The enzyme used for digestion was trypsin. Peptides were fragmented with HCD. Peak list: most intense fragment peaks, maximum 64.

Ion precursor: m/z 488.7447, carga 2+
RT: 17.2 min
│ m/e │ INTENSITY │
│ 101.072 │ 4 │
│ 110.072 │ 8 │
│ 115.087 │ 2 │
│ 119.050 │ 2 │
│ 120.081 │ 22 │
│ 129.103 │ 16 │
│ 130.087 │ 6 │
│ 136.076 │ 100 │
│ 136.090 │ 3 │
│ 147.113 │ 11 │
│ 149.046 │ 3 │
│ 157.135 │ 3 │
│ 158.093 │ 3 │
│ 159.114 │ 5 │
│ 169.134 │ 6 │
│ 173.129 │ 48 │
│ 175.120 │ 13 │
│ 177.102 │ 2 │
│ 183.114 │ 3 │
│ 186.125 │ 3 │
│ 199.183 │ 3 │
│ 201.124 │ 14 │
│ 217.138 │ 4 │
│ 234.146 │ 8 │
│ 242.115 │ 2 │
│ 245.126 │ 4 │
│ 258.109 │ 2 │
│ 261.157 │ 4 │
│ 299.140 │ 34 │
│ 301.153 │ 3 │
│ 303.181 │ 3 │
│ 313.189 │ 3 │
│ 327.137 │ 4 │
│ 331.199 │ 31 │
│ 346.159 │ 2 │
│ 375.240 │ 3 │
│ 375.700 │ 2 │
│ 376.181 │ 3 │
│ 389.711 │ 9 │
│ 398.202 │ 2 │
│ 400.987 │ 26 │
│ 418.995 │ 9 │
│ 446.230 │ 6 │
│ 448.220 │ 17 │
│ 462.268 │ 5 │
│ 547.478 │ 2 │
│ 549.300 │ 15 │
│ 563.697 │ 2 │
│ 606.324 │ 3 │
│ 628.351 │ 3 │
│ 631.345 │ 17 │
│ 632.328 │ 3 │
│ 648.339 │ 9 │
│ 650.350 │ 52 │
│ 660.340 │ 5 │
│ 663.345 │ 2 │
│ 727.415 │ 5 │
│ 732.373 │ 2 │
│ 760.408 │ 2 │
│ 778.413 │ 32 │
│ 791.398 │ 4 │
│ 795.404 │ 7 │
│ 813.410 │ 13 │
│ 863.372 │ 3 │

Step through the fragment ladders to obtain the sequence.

Given a precursor m/z of 488.7447 and a charge of 2+, the neutral mass equals 975.475 Da.

y ions: C-terminus first, starting mass water plus a proton (19.018):
y1 175.120: +156.102 = R
y3 375.240: +200.120 = a gap, perhaps L/I + S, or T + V
y4 462.268: +87.028 = S
y5 549.300: +87.032 = S
y6 650.350: +101.050 = T
y7 813.410: +163.060 = Y
From the last y ion to the intact peptide (MH+): 163.07 = Y

Together the steps give YYTSS<200.120>R, with each open stretch written as its mass.

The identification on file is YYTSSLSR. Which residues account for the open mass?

LS accounts for the 200.120 gap (calc. 200.116).
Calculated mass 975.466 Da; observed 975.475 Da.

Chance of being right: 0.99
Annotated peaks: 136.08 immonium Y | 158.09 y1-17 | 175.12 y1 | 245.13 y2-17 | 299.14 a2 | 327.14 b2 | 375.24 y3 | 398.20 y7-18(2+) | 462.27 y4 | 549.30 y5 | 650.35 y6 | 795.40 y7-18 | 813.41 y7